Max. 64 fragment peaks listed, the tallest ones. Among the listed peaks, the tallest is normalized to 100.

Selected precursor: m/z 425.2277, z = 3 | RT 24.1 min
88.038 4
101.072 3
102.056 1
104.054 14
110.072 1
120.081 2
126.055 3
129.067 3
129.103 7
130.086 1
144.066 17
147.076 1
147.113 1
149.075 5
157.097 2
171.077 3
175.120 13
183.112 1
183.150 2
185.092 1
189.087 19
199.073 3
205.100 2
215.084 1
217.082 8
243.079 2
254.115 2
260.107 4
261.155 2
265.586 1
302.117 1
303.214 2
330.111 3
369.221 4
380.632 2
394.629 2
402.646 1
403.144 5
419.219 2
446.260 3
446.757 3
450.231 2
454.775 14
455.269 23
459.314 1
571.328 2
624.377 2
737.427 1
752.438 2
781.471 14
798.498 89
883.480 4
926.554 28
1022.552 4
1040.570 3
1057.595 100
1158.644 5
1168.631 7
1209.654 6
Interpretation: DTMQPIERKR - 99%
Elemental formula: C52H92N18O17S | Calculated monoisotopic mass: 1272.6609 Da | Mass error: +0.3 ppm | Protein: Intersectin-2 (ITSN2, Q9NZM3) | Location: 1201-1210 | Taxon: Homo sapiens | Stretches of unproven order: P5-E7
Ion assignments:
a1: 88.038
immonium Q: 101.072
immonium E: 102.056
immonium M: 104.054
y1: 175.120
a2: 189.087
b2-H2O: 199.073
b2: 217.082
internal MQ: 260.107
y2: 303.214
b3-H2O: 330.111
y7-H2O²⁺: 454.775
y7-NH3²⁺: 455.269
y3: 459.314
y4-NH3: 571.328
y6-NH3: 781.471
y6: 798.498
y7: 926.554
y8-NH3: 1040.570
y8: 1057.595
y9: 1158.644

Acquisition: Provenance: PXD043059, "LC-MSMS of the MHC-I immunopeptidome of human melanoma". Origin (species): Homo sapiens. No digest: the peptides were measured without adding a protease. Which instrument? orbitrap.